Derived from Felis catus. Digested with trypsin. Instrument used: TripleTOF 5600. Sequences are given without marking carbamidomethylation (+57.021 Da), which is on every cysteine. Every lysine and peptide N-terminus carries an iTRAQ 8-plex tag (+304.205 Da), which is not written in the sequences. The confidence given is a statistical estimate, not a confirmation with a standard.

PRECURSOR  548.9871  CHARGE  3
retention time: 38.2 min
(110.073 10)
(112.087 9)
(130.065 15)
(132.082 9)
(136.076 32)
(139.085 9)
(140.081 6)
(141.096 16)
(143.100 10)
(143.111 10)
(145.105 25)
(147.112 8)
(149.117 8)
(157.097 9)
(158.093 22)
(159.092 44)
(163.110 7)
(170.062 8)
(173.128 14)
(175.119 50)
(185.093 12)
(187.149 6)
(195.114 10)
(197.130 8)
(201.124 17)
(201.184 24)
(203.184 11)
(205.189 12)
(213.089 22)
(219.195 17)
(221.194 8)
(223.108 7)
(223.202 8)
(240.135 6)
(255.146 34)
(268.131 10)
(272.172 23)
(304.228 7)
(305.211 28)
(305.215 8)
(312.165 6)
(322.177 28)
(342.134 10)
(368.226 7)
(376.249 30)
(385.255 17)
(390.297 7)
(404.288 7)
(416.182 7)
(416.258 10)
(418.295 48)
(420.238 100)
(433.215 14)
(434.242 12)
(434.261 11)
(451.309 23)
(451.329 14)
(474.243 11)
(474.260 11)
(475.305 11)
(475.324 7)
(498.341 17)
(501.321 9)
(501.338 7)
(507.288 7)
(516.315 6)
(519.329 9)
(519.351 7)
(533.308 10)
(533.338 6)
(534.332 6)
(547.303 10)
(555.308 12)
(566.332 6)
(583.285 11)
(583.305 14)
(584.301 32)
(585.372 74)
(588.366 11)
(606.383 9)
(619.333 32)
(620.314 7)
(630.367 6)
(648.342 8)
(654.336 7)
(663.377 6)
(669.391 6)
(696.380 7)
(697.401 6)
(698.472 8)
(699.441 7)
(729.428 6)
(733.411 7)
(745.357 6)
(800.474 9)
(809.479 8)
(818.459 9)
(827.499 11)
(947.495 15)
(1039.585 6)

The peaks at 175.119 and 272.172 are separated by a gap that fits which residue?
The two peaks differ by 97.053; this matches proline (P), residue mass 97.053.

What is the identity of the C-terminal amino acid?
Arginine, written R.

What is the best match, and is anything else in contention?
LTSPDEISLLPR (99%)

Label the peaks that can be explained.
585.372: y5 | 175.119: y1 | 418.295: b1 | 255.146: y2-NH3 | 272.172: y2 | 158.093: y1-NH3 | 498.341: y4 | 385.255: y3 | 947.495: b6 | 827.499: y7 | 588.366: b3-H2O | 606.383: b3 | 112.087: Imm-R-NH3 | 818.459: b5 | 809.479: y7-H2O | 305.215: intact tag | 519.351: b2 | 368.226: y3-NH3 | 501.338: b2-H2O | 390.297: a1 | 1039.585: y9

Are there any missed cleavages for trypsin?
Zero.

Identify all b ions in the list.
b1, b2, b3, b5 and b6.

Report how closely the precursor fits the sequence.
Calc. m/z 548.9873, error -0.4 ppm.